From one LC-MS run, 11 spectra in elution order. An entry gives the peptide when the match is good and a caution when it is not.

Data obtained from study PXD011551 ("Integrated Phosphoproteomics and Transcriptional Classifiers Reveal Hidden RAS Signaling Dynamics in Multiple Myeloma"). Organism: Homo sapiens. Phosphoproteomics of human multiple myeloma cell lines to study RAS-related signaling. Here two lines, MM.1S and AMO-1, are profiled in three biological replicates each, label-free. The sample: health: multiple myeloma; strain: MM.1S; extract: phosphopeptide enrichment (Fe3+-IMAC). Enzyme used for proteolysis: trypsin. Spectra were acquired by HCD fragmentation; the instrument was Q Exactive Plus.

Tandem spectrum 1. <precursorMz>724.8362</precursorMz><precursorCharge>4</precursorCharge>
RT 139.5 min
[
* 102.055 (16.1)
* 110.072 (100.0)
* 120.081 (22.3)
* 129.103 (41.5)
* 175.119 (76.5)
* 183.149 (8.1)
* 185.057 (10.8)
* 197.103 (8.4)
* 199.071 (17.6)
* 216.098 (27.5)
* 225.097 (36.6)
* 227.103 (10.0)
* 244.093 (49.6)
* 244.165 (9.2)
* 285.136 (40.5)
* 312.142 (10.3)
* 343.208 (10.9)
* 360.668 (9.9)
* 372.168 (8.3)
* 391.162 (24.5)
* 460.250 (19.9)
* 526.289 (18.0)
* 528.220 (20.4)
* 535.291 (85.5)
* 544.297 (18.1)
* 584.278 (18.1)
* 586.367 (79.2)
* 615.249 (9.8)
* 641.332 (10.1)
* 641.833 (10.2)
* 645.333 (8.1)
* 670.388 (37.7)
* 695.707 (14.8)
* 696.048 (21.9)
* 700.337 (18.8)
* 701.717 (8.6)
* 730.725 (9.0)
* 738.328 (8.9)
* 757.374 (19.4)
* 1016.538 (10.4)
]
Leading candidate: NEFHSPIGLTRPS(ph)PDERES(ph)PSVKR with an M+1 precursor [65%]; or NEFHS(ph)PIGLTRPSPDERES(ph)PSVKR with an M+1 precursor [15%]; or NEFHSPIGLT(ph)RPSPDERES(ph)PSVKR with an M+1 precursor [10%]
Peak annotations under the best match:
175.119  y1
586.367  y5
584.278  y9^2
244.093  b2
391.162  b3
528.220  b4
615.249  b5
535.291  y9-H3PO4^2
641.332  y11-H3PO4^2
216.098  a2
197.103  internal-HS-CO
225.097  internal-HS
285.136  internal-FH
372.168  internal-FHS
102.055  imm(E)
110.072  imm(H)
120.081  imm(F)
641.833  y11-H3PO4^2 13C

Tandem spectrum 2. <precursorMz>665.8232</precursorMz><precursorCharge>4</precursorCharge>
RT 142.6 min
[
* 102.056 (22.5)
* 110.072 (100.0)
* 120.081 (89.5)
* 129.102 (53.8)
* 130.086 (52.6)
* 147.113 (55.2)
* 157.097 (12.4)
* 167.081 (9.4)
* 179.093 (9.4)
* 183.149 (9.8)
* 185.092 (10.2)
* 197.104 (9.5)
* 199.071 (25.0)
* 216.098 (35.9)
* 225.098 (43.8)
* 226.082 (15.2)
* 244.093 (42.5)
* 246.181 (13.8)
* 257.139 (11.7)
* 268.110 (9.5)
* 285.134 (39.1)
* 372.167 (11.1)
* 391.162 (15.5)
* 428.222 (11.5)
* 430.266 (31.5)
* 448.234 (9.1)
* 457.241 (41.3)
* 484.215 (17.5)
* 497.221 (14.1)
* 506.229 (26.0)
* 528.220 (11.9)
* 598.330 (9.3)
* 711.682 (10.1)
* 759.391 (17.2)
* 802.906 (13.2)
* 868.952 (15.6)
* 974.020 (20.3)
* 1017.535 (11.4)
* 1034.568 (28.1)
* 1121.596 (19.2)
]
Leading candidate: NEFHSPIGLTRPSPDERES(ph)PSVK with an M+1 precursor [90%]
Modified residues: phosphorylation on S19; Monoisotopic mass: 2658.2439 Da; Explained intensity: 81%; Residues the ladder does not order: N1-E2, S5-D15, E16-S19, P20-S21
Peak annotations:
147.113  y1
246.181  y2
430.266  y4
506.229  y8^2
244.093  b2
391.162  b3
528.220  b4
129.102  y1-H2O
130.086  y1-NH3
457.241  y8-H3PO4^2
497.221  y8-H2O^2
868.952  y16-H3PO4^2
974.020  y18-H3PO4^2
1017.535  y19-H3PO4^2
226.082  b2-H2O
216.098  a2
157.097  internal-SP-CO
167.081  internal-SP-H2O
185.092  internal-SP
197.104  internal-HS-CO
225.098  internal-HS
257.139  internal-FH-CO
285.134  internal-FH
372.167  internal-FHS
102.056  imm(E)
110.072  imm(H)
120.081  imm(F)

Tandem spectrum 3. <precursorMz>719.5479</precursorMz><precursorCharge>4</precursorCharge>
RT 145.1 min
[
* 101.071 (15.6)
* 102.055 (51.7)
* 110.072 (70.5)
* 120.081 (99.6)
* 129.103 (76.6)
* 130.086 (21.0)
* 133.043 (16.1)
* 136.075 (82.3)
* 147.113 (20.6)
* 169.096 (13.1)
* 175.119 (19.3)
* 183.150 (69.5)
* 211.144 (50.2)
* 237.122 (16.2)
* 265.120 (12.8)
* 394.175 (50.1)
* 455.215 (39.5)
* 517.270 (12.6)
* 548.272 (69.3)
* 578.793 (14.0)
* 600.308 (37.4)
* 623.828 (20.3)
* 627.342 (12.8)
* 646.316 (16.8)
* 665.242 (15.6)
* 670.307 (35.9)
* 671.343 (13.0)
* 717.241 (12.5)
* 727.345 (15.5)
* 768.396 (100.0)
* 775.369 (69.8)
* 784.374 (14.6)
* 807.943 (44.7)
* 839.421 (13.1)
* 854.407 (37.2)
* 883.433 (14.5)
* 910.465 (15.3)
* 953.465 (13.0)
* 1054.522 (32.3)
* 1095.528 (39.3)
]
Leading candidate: TYS(ph)DTDSC(cam)SDIPLEDPDRPVHC(cam)SK with an M+1 precursor [35%]; or TYSDTDSC(cam)S(ph)DIPLEDPDRPVHC(cam)SK with an M+1 precursor [20%]; or TYSDT(ph)DSC(cam)SDIPLEDPDRPVHC(cam)SK with an M+1 precursor [15%]; or TYSDTDS(ph)C(cam)SDIPLEDPDRPVHC(cam)SK with an M+1 precursor [15%]; or something else [15%]
Peak annotations under the best match:
147.113  y1
394.175  y3
727.345  y6
1095.528  y9
548.272  y9^2
670.307  y11^2
775.369  y13^2
265.120  b2
129.103  y1-H2O
130.086  y1-NH3
665.242  b6-H3PO4
237.122  a2
455.215  internal-PLED
102.055  imm(E)
110.072  imm(H)
133.043  imm(C(cam))
136.075  imm(Y)

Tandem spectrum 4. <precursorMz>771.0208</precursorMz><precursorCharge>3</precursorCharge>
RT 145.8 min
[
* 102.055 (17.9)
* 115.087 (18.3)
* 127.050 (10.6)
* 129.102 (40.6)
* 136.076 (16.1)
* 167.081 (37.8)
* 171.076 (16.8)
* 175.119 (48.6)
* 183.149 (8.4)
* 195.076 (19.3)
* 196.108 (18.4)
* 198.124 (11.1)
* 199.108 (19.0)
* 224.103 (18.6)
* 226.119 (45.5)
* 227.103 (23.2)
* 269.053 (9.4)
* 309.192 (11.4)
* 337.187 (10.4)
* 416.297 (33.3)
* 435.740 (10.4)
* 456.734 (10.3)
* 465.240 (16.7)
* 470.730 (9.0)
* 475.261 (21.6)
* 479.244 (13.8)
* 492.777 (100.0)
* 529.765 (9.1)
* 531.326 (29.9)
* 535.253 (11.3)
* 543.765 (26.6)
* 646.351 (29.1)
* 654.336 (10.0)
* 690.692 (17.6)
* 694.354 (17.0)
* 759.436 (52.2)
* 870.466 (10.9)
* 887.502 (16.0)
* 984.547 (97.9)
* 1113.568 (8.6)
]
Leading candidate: TS(ph)PLKDNPS(ph)PEPQLDDIKR with an M+1 precursor [95%]
Modified residues: phosphorylation on S2 and phosphorylation on S9; Monoisotopic mass: 2309.0342 Da; Explained intensity: 60%; Residues the ladder does not order: T1-S2, P3-E11, I17-K18
Peak annotations:
175.119  y1
416.297  y3
531.326  y4
646.351  y5
759.436  y6
887.502  y7
984.547  y8
492.777  y8^2
269.053  b2
870.466  y7-NH3
435.740  y7-NH3^2
171.076  b2-H3PO4
198.124  internal-PQ-CO
199.108  internal-PE-CO
226.119  internal-PQ
227.103  internal-PE
102.055  imm(E)

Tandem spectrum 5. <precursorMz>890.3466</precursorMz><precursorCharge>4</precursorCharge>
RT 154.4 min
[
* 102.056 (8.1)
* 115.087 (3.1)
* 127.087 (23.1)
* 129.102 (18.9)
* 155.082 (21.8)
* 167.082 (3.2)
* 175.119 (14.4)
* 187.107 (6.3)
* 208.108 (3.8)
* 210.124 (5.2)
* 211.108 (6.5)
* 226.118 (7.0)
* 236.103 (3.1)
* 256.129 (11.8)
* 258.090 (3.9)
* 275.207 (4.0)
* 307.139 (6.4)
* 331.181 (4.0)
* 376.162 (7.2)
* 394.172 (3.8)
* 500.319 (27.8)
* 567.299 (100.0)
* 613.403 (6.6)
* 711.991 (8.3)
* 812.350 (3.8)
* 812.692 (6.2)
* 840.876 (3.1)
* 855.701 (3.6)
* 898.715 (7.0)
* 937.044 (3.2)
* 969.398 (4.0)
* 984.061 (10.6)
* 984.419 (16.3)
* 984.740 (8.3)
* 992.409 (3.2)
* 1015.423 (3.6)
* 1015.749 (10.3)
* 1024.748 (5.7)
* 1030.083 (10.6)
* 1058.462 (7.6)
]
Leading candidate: GPTS(ph)S(ph)PC(cam)EEEGDEGEEDRTSDLRDEASSVTR with an M+1 precursor [15%]; or GPTSS(ph)PC(cam)EEEGDEGEEDRTS(ph)DLRDEASSVTR with an M+1 precursor [15%]; or GPTSS(ph)PC(cam)EEEGDEGEEDRT(ph)SDLRDEASSVTR with an M+1 precursor [10%]; or something else [60%]
Peak annotations under the best match:
175.119  y1
567.299  y10^2
155.082  b2
256.129  b3
127.087  a2
187.107  internal-SV
258.090  internal-PC(cam)
102.056  imm(E)

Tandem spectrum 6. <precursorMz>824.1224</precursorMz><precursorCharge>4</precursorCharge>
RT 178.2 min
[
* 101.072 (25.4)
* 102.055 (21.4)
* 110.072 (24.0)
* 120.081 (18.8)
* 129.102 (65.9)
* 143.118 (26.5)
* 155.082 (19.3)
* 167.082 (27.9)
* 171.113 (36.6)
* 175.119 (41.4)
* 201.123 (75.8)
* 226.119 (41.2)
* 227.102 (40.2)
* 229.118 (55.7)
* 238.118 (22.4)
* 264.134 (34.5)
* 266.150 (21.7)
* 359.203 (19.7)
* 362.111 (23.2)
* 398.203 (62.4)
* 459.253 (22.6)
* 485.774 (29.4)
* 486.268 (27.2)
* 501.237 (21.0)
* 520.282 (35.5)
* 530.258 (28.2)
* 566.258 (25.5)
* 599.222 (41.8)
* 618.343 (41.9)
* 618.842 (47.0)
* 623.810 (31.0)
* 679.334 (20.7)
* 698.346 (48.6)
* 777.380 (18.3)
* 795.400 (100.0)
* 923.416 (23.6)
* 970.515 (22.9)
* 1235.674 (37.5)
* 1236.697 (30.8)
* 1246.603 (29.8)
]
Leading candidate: VAESAAAAPQGGPELPPS(ph)PAS(ph)PPEQPPAPEER with an M+2 precursor [25%]; or VAES(ph)AAAAPQGGPELPPS(ph)PASPPEQPPAPEER with an M+2 precursor [20%]; or VAES(ph)AAAAPQGGPELPPSPAS(ph)PPEQPPAPEER with an M+2 precursor [10%]; or something else [45%]
Peak annotations under the best match:
175.119  y1
530.258  y4
698.346  y6
795.400  y7
398.203  y7^2
1246.603  y11
623.810  y11^2
171.113  b2
143.118  a2
266.150  internal-PPA
362.111  internal-PPS(ph)
566.258  internal-PQGGPE
101.072  imm(Q)
102.055  imm(E)

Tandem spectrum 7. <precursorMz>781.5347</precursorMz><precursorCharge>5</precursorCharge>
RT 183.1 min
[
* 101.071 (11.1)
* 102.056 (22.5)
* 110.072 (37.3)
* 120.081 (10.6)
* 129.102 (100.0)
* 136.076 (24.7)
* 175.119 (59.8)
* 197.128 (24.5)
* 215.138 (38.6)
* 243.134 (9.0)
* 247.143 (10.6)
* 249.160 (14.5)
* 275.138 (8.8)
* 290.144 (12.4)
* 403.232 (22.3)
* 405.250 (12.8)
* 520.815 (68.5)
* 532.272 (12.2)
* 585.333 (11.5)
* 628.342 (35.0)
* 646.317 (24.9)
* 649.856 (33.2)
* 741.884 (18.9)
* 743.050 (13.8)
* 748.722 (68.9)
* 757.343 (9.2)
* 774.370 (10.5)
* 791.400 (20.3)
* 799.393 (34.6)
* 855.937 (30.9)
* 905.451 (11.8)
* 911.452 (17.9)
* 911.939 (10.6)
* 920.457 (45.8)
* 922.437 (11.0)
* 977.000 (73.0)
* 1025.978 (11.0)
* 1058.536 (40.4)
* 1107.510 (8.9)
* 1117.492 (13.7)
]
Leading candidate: ELNS(ph)N(deam)HDGADETSEKEQQEAIEHIDEVQNEIDR with an M+1 precursor [30%]; or ELN(deam)S(ph)NHDGADETSEKEQQEAIEHIDEVQNEIDR with an M+1 precursor [30%]; or ELNS(ph)NHDGADETSEKEQ(deam)QEAIEHIDEVQNEIDR with an M+1 precursor [5%]; or ELNS(ph)NHDGADETSEKEQQ(deam)EAIEHIDEVQNEIDR with an M+1 precursor [5%]; or something else [30%]
Peak annotations under the best match:
175.119  y1
290.144  y2
403.232  y3
532.272  y4
646.317  y5
774.370  y6
1117.492  y9
905.451  y15^2
243.134  b2
757.343  y6-NH3
102.056  a1
215.138  a2
101.071  imm(Q)
110.072  imm(H)

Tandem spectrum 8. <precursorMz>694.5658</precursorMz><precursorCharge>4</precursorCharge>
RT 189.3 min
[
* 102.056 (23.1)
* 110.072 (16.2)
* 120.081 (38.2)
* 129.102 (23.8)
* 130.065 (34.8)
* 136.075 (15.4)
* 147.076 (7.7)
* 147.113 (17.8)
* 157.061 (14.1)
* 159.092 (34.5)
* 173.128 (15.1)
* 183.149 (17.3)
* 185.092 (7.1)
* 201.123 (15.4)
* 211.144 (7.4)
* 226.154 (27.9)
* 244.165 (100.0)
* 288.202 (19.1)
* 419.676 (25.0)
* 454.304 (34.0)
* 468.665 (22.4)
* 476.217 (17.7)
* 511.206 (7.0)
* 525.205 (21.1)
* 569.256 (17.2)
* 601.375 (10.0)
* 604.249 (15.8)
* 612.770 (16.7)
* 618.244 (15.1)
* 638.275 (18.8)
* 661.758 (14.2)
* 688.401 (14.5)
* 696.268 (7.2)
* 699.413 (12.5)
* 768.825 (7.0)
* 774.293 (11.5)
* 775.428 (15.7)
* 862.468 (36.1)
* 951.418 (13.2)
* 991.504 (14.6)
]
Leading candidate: TDRGS(ph)HSDLWSSSSSLESSSFPLPK with an M+1 precursor [50%]; or TDRGSHS(ph)DLWSSSSSLESSSFPLPK with an M+1 precursor [30%]; or T(ph)DRGSHSDLWSSSSSLESSSFPLPK with an M+1 precursor [15%]
Peak annotations under the best match:
147.113  y1
244.165  y2
454.304  y4
601.375  y5
688.401  y6
775.428  y7
862.468  y8
991.504  y9
468.665  b8^2
525.205  b9^2
618.244  b10^2
661.758  b11^2
129.102  y1-H2O
226.154  y2-H2O
419.676  b8-H3PO4^2
951.418  b9-H3PO4
476.217  b9-H3PO4^2
569.256  b10-H3PO4^2
612.770  b11-H3PO4^2
696.268  b12-H2O^2
173.128  internal-SL-CO
183.149  internal-PL-CO
201.123  internal-SL
211.144  internal-PL
102.056  imm(E)
110.072  imm(H)
120.081  imm(F)
159.092  imm(W)

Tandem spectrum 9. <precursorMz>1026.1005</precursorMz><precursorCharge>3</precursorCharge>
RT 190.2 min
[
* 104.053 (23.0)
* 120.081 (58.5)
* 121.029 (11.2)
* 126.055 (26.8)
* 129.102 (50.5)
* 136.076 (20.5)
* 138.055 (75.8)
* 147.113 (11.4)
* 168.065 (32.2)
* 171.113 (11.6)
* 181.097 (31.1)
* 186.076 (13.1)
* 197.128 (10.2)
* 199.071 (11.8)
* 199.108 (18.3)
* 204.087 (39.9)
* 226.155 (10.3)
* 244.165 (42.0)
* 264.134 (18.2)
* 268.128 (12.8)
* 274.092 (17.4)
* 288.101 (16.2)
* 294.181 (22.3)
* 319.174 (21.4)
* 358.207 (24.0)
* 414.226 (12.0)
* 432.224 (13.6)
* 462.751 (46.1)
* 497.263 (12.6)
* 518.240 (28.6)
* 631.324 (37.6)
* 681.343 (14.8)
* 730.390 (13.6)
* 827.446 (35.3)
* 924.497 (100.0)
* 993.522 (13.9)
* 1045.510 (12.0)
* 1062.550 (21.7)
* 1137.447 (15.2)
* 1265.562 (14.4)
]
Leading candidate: SSMSSC(cam)GSSGYFSSSPTLSSS(ph)PPVLC(cam)NPK with an M+1 precursor [85%]; or something else [15%]
Modified residues: carbamidomethylation on C6, phosphorylation on S21 and carbamidomethylation on C26; Monoisotopic mass: 3074.2709 Da; Explained intensity: 66%; Residues the ladder does not order: S1-L18, S19-S21
Peak annotations:
147.113  y1
244.165  y2
358.207  y3
518.240  y4
631.324  y5
730.390  y6
827.446  y7
414.226  y7^2
924.497  y8
462.751  y8^2
1265.562  y11
129.102  y1-H2O
226.155  y2-H2O
993.522  y9-H3PO4
497.263  y9-H3PO4^2
288.101  b3-H2O
171.113  internal-PT-CO
181.097  internal-PT-H2O
197.128  internal-PV
199.108  internal-PT
294.181  internal-PPV
681.343  internal-PPVLC(cam)N
104.053  imm(M)
120.081  imm(F)
136.076  imm(Y)

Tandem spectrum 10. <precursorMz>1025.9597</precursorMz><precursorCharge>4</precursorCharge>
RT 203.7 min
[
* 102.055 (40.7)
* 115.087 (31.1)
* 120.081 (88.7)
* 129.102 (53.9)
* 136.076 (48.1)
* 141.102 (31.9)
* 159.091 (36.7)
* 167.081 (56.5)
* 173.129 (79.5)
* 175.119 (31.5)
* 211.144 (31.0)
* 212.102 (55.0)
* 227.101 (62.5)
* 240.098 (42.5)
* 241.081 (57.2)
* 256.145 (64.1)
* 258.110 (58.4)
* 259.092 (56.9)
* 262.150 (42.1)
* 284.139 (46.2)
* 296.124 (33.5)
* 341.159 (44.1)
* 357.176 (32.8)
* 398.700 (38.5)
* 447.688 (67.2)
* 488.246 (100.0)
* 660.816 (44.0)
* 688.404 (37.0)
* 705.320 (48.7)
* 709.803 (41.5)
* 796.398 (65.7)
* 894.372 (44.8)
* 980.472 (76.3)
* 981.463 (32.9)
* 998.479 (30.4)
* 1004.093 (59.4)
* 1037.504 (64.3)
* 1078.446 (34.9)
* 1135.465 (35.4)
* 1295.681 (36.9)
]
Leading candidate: QSHFPETLGPPSASS(ph)PESPVLAASPEPWGPSPAAS(ph)PESR with an M+2 precursor [15%]; or QSHFPETLGPPSASSPES(ph)PVLAASPEPWGPSPAAS(ph)PESR with an M+2 precursor [15%]; or QSHFPETLGPPSASSPESPVLAAS(ph)PEPWGPSPAAS(ph)PESR with an M+2 precursor [15%]; or something else [55%]
Peak annotations under the best match:
175.119  y1
262.150  y2
488.246  y4
894.372  y8
447.688  y8^2
1078.446  y10
1135.465  y11
709.803  y13^2
796.398  y8-H3PO4
398.700  y8-H3PO4^2
980.472  y10-H3PO4
1037.504  y11-H3PO4
660.816  y13-H3PO4^2
227.101  internal-PE
256.145  internal-PW-CO
284.139  internal-PW
341.159  internal-PWG
102.055  imm(E)
120.081  imm(F)
159.091  imm(W)

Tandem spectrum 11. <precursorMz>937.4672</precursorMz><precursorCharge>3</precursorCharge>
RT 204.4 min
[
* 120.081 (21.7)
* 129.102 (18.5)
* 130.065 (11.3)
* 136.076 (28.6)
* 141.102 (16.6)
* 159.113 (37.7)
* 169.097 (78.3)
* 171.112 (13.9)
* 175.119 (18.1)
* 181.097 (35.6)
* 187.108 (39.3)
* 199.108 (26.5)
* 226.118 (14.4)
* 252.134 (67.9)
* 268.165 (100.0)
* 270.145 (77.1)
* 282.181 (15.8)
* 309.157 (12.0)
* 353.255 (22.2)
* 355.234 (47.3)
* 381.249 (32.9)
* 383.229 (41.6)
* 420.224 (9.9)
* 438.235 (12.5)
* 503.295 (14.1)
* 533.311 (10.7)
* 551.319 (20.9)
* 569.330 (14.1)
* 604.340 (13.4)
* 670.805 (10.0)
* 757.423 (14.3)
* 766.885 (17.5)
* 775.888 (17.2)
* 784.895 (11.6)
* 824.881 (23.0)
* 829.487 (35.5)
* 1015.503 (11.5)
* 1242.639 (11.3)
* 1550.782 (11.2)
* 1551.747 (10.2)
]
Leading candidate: SVLPTAIPAVLPAAS(ph)PC(cam)SS(ph)PKTGLSAR with an M+2 precursor [75%]; or SVLPTAIPAVLPAAS(ph)PC(cam)S(ph)SPKTGLSAR with an M+2 precursor [15%]
Peak annotations under the best match:
175.119  y1
503.295  y5
604.340  y6
829.487  y8
670.805  y12^2
187.108  b2
569.330  b6
824.881  y16-H3PO4^2
169.097  b2-H2O
282.181  b3-H2O
551.319  b6-H2O
159.113  a2
252.134  internal-PTA-H2O
268.165  internal-PAV
270.145  internal-PTA
381.249  internal-IPAV
383.229  internal-LPTA